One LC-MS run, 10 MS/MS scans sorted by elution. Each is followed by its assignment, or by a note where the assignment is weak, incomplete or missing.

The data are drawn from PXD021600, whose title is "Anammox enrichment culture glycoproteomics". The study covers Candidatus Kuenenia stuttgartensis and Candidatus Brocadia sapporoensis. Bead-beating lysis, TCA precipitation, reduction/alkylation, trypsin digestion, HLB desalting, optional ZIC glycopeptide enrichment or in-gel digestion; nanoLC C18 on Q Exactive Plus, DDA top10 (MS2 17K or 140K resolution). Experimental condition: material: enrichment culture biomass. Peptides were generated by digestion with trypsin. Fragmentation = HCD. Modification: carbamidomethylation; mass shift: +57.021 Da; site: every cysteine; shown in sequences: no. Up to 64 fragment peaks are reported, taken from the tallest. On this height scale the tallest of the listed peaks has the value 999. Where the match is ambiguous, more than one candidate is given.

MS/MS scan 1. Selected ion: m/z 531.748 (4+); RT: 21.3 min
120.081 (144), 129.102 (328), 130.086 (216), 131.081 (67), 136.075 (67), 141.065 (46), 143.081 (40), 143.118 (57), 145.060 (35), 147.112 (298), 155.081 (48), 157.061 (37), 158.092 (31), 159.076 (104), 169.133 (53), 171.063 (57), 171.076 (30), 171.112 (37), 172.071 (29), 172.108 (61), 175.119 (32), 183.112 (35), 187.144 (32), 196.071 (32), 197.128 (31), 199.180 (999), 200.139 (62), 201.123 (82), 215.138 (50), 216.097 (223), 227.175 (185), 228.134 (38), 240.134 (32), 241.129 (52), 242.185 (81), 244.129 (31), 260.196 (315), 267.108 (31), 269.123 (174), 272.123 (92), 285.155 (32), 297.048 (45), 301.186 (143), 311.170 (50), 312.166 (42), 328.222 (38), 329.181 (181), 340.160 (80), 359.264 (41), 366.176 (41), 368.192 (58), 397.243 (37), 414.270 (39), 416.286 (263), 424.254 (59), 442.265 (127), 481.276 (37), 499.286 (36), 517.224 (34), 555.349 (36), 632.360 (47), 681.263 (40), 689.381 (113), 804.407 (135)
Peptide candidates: not identified

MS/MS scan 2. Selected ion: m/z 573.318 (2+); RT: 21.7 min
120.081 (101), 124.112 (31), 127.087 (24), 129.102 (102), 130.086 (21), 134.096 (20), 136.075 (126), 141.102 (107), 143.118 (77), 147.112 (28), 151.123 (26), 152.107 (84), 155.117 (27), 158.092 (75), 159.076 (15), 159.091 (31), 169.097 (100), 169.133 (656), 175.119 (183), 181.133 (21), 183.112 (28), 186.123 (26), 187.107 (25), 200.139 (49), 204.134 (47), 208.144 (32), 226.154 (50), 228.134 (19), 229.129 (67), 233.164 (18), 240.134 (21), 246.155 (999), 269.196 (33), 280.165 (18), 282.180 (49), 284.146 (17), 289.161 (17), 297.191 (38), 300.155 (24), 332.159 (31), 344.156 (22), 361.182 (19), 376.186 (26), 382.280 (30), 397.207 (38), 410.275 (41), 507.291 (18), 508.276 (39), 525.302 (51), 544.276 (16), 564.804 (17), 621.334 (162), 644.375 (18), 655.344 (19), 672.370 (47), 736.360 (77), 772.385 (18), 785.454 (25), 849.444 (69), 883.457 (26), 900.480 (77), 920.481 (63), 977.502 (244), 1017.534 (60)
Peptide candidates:
* KQTKDALDAR (toss-up)
* KQTKDALADR (long shot)
Assignments under the best match:
m/z 158.092: y1-NH3
m/z 175.119: y1
m/z 229.129: y2-NH3
m/z 240.134: b2-NH3
m/z 246.155: y2
m/z 300.155: internal DAL
m/z 344.156: y3-NH3
m/z 361.182: y3
m/z 564.804: p-NH3^2+
m/z 644.375: a6
m/z 655.344: b6-NH3
m/z 672.370: b6
m/z 785.454: b7
m/z 883.457: b8-NH3
m/z 900.480: b8
m/z 1017.534: y9

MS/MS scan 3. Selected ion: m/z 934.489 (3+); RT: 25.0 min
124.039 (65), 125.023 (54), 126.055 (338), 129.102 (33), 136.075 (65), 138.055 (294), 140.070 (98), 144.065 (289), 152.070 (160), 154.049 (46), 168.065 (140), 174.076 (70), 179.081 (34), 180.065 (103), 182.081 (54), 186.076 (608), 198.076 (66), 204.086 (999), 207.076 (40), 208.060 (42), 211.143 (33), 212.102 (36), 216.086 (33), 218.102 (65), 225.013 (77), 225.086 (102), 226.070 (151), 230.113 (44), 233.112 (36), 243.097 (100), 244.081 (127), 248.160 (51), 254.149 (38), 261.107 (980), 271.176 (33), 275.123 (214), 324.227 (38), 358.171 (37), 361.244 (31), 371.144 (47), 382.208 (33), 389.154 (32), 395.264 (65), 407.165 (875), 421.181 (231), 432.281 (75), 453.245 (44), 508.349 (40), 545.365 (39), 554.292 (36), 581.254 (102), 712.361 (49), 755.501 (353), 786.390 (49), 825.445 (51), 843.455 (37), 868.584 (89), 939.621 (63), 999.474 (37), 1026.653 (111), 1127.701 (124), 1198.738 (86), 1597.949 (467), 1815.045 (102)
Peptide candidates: unassigned

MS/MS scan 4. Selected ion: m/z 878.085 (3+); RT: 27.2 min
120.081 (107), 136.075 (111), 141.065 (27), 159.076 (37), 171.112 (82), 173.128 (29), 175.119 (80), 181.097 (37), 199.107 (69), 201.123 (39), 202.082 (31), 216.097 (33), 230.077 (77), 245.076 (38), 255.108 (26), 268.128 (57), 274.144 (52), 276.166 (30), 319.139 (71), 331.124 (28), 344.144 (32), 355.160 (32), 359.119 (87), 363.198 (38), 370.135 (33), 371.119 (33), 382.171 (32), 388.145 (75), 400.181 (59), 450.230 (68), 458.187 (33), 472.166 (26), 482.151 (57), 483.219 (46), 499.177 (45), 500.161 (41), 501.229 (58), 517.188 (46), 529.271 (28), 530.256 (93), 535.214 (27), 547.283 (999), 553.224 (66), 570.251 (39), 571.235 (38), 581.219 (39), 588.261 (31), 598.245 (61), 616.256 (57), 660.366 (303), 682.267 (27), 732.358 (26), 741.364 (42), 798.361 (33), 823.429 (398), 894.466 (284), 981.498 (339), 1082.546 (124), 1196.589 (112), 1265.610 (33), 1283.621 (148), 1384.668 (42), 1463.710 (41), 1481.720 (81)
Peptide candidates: not identified

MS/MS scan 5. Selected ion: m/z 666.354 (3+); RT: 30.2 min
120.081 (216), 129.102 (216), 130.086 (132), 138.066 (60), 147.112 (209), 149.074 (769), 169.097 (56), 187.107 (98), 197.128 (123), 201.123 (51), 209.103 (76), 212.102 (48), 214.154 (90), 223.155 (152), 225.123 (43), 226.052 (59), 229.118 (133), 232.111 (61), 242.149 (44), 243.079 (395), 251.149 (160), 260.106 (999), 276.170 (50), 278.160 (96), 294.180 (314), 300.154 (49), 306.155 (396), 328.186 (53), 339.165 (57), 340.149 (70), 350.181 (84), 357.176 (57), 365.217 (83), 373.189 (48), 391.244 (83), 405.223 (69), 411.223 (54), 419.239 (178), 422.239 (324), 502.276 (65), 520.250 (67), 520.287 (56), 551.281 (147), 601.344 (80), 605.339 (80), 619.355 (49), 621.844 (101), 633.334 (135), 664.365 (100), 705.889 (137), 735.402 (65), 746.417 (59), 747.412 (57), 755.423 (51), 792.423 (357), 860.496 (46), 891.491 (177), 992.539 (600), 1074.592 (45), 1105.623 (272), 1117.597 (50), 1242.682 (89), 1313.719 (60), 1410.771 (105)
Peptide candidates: unidentified

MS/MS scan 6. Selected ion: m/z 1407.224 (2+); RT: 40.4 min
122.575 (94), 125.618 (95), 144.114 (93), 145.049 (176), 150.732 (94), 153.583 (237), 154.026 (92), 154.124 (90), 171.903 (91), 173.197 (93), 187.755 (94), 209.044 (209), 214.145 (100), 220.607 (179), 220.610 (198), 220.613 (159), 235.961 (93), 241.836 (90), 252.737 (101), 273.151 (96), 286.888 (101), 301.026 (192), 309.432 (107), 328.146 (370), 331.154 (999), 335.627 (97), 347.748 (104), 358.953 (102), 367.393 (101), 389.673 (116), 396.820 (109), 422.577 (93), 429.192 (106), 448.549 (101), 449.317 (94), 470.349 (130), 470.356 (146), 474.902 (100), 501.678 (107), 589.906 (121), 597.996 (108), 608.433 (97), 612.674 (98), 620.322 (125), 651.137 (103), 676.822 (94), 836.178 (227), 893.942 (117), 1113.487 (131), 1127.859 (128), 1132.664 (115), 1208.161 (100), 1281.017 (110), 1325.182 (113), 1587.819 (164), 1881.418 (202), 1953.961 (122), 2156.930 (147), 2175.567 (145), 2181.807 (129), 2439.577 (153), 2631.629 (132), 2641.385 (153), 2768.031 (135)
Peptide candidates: unidentified

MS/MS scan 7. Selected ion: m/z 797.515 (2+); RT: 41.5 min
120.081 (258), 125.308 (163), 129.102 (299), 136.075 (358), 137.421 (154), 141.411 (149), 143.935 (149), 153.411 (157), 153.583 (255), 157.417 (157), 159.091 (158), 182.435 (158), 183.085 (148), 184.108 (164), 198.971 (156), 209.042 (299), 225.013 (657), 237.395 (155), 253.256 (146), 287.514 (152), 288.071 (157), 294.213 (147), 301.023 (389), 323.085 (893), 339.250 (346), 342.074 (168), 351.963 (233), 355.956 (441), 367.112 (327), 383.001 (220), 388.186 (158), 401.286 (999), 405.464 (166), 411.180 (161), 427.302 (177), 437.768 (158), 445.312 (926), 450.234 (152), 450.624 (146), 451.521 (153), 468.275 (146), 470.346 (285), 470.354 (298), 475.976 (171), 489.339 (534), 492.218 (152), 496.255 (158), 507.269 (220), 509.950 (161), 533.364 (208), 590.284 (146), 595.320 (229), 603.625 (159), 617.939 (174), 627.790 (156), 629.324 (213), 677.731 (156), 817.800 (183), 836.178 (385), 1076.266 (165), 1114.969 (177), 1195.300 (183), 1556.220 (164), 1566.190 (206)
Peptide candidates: no peptide assigned

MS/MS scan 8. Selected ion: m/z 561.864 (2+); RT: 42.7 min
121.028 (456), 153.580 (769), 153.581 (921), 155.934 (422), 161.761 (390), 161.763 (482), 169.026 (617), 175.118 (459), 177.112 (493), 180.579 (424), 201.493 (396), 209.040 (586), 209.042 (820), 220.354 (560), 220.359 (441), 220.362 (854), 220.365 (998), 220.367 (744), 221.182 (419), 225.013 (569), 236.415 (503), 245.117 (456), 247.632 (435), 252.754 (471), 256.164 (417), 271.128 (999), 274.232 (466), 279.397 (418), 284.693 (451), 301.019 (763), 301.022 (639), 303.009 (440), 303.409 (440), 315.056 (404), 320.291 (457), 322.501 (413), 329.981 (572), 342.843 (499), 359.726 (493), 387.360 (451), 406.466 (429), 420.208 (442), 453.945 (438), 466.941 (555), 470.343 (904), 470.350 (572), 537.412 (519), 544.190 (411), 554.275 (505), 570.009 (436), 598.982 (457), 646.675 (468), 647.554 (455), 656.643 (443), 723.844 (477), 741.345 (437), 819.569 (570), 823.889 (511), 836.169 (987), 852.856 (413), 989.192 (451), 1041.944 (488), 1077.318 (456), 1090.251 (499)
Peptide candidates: unknown

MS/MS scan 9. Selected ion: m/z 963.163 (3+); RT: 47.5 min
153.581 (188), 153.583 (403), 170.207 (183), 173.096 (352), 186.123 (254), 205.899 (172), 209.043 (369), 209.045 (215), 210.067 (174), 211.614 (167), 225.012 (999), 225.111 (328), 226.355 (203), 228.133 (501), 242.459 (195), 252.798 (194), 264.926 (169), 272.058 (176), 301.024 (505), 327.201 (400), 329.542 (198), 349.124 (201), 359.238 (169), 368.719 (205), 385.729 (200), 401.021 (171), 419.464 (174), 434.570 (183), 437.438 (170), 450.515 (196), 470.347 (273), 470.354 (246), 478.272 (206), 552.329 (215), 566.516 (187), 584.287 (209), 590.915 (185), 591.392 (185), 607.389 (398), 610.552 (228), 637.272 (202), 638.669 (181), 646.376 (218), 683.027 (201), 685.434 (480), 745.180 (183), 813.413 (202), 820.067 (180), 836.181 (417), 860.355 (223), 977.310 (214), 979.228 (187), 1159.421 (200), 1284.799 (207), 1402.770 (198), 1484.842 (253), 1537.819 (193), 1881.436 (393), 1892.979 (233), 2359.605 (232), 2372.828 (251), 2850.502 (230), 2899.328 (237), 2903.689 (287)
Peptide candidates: not identified

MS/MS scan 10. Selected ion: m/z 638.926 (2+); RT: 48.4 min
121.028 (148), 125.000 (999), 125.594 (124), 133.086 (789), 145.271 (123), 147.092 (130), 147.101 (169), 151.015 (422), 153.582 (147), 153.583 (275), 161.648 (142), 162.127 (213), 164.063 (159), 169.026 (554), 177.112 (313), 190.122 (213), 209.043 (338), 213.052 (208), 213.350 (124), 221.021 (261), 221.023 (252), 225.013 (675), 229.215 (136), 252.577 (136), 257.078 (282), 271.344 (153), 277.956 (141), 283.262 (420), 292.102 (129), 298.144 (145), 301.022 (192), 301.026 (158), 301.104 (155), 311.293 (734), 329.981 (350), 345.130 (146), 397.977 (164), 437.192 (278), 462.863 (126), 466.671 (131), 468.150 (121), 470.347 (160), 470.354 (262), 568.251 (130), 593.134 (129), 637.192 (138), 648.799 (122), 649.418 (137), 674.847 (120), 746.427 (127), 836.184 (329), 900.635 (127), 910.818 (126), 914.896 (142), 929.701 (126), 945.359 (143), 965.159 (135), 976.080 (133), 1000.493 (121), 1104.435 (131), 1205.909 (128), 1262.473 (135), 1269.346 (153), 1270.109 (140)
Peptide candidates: no peptide assigned